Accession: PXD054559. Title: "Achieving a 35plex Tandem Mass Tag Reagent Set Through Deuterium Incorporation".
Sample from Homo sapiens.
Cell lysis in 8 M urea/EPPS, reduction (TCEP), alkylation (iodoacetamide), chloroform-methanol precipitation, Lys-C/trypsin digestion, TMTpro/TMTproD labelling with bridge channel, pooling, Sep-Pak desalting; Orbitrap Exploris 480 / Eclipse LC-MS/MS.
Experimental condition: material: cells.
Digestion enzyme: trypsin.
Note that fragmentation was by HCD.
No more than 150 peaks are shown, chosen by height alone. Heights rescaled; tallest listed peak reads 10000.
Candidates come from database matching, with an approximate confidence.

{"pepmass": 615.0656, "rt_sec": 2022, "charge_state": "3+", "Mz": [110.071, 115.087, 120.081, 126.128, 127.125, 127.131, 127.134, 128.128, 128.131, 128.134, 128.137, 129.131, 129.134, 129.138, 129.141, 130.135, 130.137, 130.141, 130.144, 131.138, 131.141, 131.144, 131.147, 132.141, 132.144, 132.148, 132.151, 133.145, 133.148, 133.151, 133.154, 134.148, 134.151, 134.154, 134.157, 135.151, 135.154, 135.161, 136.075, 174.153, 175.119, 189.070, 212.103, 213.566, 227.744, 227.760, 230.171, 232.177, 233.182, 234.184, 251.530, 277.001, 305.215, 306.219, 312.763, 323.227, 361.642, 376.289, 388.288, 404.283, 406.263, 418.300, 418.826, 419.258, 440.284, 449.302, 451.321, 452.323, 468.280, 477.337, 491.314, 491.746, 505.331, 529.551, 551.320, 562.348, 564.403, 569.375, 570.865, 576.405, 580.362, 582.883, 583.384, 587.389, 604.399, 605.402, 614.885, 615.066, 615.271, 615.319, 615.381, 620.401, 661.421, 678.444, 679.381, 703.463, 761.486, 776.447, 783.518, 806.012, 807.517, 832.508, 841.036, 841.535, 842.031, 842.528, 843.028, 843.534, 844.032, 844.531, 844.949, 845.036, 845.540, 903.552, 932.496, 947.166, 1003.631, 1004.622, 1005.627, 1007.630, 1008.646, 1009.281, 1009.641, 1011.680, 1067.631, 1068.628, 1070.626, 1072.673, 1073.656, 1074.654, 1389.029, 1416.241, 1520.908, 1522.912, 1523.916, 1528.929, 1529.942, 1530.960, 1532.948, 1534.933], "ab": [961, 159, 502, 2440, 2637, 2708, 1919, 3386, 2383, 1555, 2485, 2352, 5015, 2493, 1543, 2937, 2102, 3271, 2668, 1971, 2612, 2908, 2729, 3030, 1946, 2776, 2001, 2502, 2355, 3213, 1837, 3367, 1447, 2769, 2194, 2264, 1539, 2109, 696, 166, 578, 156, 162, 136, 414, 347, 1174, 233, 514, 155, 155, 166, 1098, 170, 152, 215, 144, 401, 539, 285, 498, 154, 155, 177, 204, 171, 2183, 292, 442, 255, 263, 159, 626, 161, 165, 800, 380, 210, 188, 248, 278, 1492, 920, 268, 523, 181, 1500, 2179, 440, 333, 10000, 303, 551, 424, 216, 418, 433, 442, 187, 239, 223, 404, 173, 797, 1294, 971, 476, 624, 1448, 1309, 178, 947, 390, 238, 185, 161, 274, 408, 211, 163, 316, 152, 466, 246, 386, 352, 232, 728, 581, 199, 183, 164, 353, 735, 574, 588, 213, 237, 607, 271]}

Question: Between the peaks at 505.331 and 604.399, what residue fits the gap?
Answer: The distance between the peaks is 99.068, which fits the residue mass of valine (V), 99.068.

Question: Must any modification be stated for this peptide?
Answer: Yes, the peptide has a TMTpro tag on the N-terminus, a TMTpro tag on K8 and a TMTpro tag on K9.

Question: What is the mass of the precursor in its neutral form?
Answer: Using (m/z − 1.00728) × 3, the mass is 1842.175 Da.

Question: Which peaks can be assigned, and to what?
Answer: reporter (126.128), reporter (127.125), reporter (127.131), reporter (127.134), reporter (128.128), reporter (128.131), reporter (128.134), reporter (128.137), reporter (129.131), reporter (129.134), reporter (129.138), reporter (129.141), reporter (130.135), reporter (130.137), reporter (130.141), reporter (130.144), reporter (131.138), reporter (131.141), reporter (131.144), reporter (131.147), reporter (132.141), reporter (132.144), reporter (132.148), reporter (132.151), reporter (133.145), reporter (133.148), reporter (133.151), reporter (133.154), reporter (134.148), reporter (134.151), reporter (134.154), reporter (134.157), reporter (135.151), reporter (135.154), reporter (135.161), intact tag (305.215), intact tag M+1 (306.219), b1 (406.263), y1 (451.321), y1 M+1 (452.323), a2 (477.337), b2 (505.331), y5-NH3^2+ (562.348), y5^2+ (570.865), a3 (576.405), b3 (604.399), b3 M+1 (605.402), p^3+ (615.066), y6^2+ (620.401), y7-NH3^2+ (661.421), b4 (703.463), b5 (832.508), b6 (903.552), y4 (1011.680)

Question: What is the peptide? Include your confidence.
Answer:
* [TMTpro]-TVVVEAGK[TMTpro]K[TMTpro] (confident, 99%)

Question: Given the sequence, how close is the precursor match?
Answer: From the calculated m/z, 615.0659, an error of -0.6 ppm follows.

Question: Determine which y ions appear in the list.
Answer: y1, y4, y5 and y6.

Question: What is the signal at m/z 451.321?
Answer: m/z 451.321 represents y1, namely the last residue (K), charge 1+.

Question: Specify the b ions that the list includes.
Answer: b1, b2, b3, b4, b5 and b6.